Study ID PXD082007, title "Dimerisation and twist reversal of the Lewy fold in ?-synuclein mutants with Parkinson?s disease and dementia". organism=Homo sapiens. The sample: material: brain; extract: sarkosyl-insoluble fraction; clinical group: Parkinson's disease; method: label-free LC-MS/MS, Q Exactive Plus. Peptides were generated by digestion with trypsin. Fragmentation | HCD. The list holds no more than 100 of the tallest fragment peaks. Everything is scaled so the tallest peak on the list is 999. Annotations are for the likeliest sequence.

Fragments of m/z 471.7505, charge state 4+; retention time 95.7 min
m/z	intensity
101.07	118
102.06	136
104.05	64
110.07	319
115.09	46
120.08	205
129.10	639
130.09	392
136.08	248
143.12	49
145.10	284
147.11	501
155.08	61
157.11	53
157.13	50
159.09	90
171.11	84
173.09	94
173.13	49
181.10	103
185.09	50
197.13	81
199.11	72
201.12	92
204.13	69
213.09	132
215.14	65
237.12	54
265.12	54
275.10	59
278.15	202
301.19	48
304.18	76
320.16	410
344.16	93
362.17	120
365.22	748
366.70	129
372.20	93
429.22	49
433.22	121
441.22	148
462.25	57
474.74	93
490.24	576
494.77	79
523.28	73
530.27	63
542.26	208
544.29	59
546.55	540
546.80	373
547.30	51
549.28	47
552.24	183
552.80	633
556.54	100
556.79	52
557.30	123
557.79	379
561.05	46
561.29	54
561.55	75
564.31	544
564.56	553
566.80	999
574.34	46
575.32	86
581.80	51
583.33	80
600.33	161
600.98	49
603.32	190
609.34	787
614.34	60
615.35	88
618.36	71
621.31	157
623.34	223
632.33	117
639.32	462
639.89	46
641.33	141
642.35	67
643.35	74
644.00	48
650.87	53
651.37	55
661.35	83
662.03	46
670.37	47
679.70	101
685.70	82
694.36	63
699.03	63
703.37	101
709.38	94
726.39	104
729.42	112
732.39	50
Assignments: [(566.80, "b10++"), (129.10, "y1-H2O+"), (490.24, "b4+"), (147.11, "y1+"), (639.32, "y5+"), (320.16, "y5++"), (130.09, "y1-NH3+"), (557.79, "b10-H2O++"), (136.08, "imm(Y)"), (623.34, "b11++"), (542.26, "y4+"), (120.08, "imm(F)"), (278.15, "y2+"), (603.32, "b5+"), (621.31, "y5-H2O+"), (441.22, "y3+"), (641.33, "y11++"), (102.06, "imm(E)"), (433.22, "b3+"), (362.17, "internal PTY"), (101.07, "imm(Q)"), (632.33, "y11-H2O++"), (726.39, "y13++"), (344.16, "internal PTY-H2O"), (494.77, "b8++"), (304.18, "b2+"), (523.28, "b9++"), (104.05, "imm(M)"), (614.34, "b11-H2O++"), (581.80, "y10-H2O++"), (429.22, "internal QRGS")]
Proposed peptide: RFEGLTQRGSIPTYMK, 99%
Modifications: none
Calculated monoisotopic mass: 1882.9724 Da
Cleavages seen: 12 of 15
Protein match: Serine/threonine-protein kinase 38-like (STK38L, Q9Y2H1)
Protein positions: 445-460
Organism: Homo sapiens
Precursor neutral mass: 1882.973 Da
Residues the ladder does not order: R1-F2, T6-R8